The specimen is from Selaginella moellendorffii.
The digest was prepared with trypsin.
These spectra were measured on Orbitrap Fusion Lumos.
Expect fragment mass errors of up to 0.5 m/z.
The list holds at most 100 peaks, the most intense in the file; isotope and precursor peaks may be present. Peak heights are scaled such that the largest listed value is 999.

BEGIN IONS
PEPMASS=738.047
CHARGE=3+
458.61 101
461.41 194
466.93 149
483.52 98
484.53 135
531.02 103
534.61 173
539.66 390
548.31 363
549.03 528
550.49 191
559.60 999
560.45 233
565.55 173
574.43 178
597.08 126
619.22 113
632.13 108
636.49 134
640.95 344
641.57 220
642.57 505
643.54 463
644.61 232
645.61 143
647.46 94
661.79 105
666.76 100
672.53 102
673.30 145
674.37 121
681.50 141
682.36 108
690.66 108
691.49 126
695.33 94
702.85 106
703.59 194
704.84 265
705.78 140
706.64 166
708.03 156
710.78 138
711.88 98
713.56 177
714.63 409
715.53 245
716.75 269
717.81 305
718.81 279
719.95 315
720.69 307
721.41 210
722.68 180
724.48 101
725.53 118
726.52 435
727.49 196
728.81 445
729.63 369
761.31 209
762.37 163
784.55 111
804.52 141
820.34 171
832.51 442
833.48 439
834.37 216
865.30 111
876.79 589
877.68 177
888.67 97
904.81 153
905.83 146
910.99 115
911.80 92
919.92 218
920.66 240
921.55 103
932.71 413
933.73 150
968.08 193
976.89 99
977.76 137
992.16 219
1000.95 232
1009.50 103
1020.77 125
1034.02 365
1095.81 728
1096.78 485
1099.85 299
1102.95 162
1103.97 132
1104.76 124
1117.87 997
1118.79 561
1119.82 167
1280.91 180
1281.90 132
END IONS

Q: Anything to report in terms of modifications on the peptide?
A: No reportable modification.

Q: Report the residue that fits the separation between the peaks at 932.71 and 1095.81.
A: Between the peaks lies a gap of 163.10, matching tyrosine (Y), for which the residue mass is 163.06.

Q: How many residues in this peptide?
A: The peptide is 19 residues long.

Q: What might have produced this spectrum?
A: LVQHQPTQYPTSEELSINK (0.99)

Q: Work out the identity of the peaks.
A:
461.41,y4
548.31,b9^2+
559.60,y10^2+
574.43,y5
597.08,b10^2+
640.95,y11^2+
647.46,b11^2+
703.59,y6 or b6
820.34,b14^2+
832.51,y7
876.79,b15^2+
932.71,b8
933.73,b8 iso1
976.89,b17^2+
1000.95,y17^2+
1020.77,y9
1095.81,b9
1096.78,b9 iso1
1117.87,y10
1118.79,y10 iso1
1280.91,y11
1281.90,y11 iso1